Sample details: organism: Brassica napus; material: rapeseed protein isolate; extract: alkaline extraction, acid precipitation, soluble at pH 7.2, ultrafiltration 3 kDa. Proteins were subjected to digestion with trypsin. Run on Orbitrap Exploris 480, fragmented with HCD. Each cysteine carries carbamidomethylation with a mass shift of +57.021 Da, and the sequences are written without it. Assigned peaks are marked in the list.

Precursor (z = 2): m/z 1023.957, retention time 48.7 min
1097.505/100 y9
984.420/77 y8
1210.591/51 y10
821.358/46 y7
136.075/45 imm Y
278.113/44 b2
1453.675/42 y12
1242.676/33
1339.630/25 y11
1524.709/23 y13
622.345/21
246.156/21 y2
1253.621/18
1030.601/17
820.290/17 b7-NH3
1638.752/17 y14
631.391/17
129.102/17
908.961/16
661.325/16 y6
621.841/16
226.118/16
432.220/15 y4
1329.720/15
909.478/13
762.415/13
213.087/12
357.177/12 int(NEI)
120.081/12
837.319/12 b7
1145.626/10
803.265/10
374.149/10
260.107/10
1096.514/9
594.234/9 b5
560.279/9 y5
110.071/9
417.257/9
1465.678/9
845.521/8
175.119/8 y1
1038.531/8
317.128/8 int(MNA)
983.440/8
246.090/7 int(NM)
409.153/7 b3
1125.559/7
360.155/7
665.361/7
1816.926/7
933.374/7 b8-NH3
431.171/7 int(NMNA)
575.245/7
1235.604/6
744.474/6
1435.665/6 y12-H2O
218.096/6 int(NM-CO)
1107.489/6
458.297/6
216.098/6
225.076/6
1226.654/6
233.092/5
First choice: YNMNANEILYCTQGQ[Deamidated]AR [0.95]
Molecular formula: C85H131N25O30S2; Cleavages seen: 14 of 16; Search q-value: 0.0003; Residues the ladder does not order: Y1-N2, G14-Q15